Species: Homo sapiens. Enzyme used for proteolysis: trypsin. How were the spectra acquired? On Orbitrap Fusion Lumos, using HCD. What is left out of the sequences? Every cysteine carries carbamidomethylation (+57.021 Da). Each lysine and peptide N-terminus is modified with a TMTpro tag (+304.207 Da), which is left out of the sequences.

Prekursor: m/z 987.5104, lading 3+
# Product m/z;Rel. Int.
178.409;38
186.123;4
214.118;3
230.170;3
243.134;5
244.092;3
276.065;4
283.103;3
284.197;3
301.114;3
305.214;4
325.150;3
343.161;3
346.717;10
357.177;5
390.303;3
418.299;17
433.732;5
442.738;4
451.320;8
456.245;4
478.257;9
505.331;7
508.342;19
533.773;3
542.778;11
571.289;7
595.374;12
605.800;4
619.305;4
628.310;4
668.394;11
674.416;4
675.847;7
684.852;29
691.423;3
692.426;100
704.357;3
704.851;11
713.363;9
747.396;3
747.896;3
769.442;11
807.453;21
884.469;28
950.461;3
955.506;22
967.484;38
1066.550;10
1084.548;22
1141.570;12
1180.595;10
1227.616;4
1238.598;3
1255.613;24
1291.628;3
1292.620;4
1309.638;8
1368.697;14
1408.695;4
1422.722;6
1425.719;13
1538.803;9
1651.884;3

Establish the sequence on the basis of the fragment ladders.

Given a precursor m/z of 987.5104 and a charge of 3+, the neutral mass equals 2959.509 Da.

The y series goes from the C-terminus, and its starting value is water plus a proton (19.018):
y1 451.320: +432.302 = K(+304.21)
y2 508.342: +57.022 = G
y3 595.374: +87.032 = S
y4 692.426: +97.052 = P
y5 807.453: +115.027 = D
y6 967.484: +160.031 = C(+57.02)
y7 1066.550: +99.066 = V
y8 1180.595: +114.045 = N
y9 1309.638: +129.043 = E
y10 1422.722: +113.084 = L/I
Gap between the last y ion and the whole peptide (MH+): 1537.79 = a gap, left open

b series (read from the N-terminus; start 1.007, a proton):
b1 418.299: +417.292 = L/I with the terminal +304.21
b2 505.331: +87.032 = S
b3 668.394: +163.063 = Y
b4 769.442: +101.048 = T
b5 884.469: +115.027 = D
b6 955.506: +71.037 = A
b7 1084.548: +129.042 = E
b8 1141.570: +57.022 = G
b9 1255.613: +114.043 = N
b10 1368.697: +113.084 = L/I
b11 1425.719: +57.022 = G
b12 1538.803: +113.084 = L/I
b13 1651.884: +113.081 = L/I

The peptide in the match is ISYTDAEGNLGLLENVCDPSGK, at 2959.509 Da by calculation. The mass differences alone cannot distinguish L from I.

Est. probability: 99%
Peak labels:
y1 451.320
y2 508.342
y3 595.374
y4 692.426
y4 2+ 346.717
y5 807.453
y6 967.484
y7 1066.550
y8 1180.595
y9 1309.638
y10 1422.722
b1 418.299
b2 505.331
b3 668.394
b4 769.442
b5 884.469
b6 955.506
b7 1084.548
b8 1141.570
b9 1255.613
b10 1368.697
b11 1425.719
b12 1538.803
b13 1651.884
y4-H2O 674.416
y6-NH3 950.461
y9-H2O 1291.628
y9-NH3 1292.620
b11-NH3 1408.695
a1 390.303
a9 1227.616
int. NV-CO 186.123
int. NV 214.118
int. LE 243.134
int. EN 244.092
int. CD 276.065
int. EGN-H2O 283.103
int. LGL 284.197
int. EGN 301.114
int. ENV-H2O 325.150
int. ENV 343.161
int. LEN 357.177
int. LENV 456.245
tag ion 305.214